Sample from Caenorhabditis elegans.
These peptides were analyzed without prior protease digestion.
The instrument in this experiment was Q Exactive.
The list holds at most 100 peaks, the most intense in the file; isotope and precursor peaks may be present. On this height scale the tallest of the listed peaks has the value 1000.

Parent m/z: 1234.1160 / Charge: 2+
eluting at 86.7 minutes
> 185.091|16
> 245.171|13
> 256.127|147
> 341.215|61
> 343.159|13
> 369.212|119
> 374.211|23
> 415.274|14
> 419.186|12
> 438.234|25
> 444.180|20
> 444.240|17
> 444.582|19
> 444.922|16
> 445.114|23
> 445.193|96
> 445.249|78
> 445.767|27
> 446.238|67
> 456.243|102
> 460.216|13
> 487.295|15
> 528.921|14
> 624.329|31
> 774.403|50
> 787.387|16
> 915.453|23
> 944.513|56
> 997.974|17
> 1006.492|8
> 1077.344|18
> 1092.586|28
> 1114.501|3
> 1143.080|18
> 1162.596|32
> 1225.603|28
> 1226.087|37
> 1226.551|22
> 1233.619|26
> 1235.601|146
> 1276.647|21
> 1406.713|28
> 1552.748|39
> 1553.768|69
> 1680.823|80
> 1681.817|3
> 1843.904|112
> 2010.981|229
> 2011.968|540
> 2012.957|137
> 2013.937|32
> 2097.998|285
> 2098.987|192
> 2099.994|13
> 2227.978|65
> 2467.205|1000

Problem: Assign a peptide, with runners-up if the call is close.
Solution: SPAISPAYQFENAFGLSEALERA-(-0.98)
Assignment confidence: very strong

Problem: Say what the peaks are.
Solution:
mz,ion
185.091,b2
245.171,y2
256.127,b3
341.215,a4
369.212,b4
374.211,y3
438.234,b5-H2O
456.243,b5
460.216,internal PAYQ
487.295,y4
624.329,b7
774.403,y7
787.387,b8
915.453,b9
944.513,y9
997.974,y18-NH3++
1006.492,y18++
1162.596,y11
1225.603,p-NH3++
1276.647,y12
1552.748,y14
1680.823,y15
1681.817,y15 isotope
1843.904,y16
2011.968,y18
2012.957,y18 isotope
2467.205,p

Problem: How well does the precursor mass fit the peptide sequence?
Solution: The error is -0.2 ppm relative to the theoretical m/z of 1234.1162.

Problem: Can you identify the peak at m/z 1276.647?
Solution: The peak at m/z 1276.647 is the ion y12, which here means the last 12 residues (NAFGLSEALERA), charge 1+.

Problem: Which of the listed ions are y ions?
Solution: y2, y3, y4, y7, y9, y11, y12, y14, y15, y16 and y18.

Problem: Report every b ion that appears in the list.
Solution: b2, b3, b4, b5, b7, b8 and b9.